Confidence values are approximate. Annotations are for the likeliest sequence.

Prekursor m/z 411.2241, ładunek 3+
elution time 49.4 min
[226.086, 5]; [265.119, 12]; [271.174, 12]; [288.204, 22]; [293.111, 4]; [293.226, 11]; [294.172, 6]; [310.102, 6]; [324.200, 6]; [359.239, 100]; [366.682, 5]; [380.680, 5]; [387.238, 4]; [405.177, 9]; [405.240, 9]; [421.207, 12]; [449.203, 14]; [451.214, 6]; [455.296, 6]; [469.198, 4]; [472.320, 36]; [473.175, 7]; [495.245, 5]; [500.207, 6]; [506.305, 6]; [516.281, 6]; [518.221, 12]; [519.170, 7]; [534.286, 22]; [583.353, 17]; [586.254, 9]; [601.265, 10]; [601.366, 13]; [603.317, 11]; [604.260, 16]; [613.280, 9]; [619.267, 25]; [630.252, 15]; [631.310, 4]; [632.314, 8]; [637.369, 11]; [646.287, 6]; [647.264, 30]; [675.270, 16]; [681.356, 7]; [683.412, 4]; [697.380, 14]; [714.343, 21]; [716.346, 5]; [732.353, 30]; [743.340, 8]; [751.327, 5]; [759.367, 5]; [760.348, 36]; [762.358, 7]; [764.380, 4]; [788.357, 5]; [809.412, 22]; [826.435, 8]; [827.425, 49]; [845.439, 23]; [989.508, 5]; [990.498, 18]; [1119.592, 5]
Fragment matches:
m/z 265.119: int(YE-CO)
m/z 271.174: y2-NH3
m/z 288.204: y2
m/z 293.111: int(YE)
m/z 359.239: y3
m/z 380.680: b6²⁺
m/z 387.238: b3-H2O
m/z 421.207: int(KYE)
m/z 455.296: y4-NH3
m/z 472.320: y4
m/z 516.281: b4-H2O
m/z 518.221: int(KYEN(-nh3))
m/z 519.170: int(YEN(-nh3)E)
m/z 534.286: b4
m/z 583.353: y5-H2O
m/z 601.366: y5
m/z 603.317: a5
m/z 631.310: b5
m/z 681.356: y6-NH3
m/z 732.353: a6
m/z 760.348: b6
m/z 809.412: y7-H2O
m/z 827.425: y7
m/z 990.498: y8
ID: LKYEN(-nh3)ELALR [highly likely, 90%]
Mods: ammonia loss on N5
Theoretical neutral mass: 1230.6608 Da
Precursor mass error: -8.4 ppm
Explained intensity: 55%
Backbone bonds with an ion: 7 of 9
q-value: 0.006

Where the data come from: Organism: Homo sapiens. Experimental condition: material: esophageal biopsy. The digestion used trypsin. These spectra were measured on timsTOF Pro 2.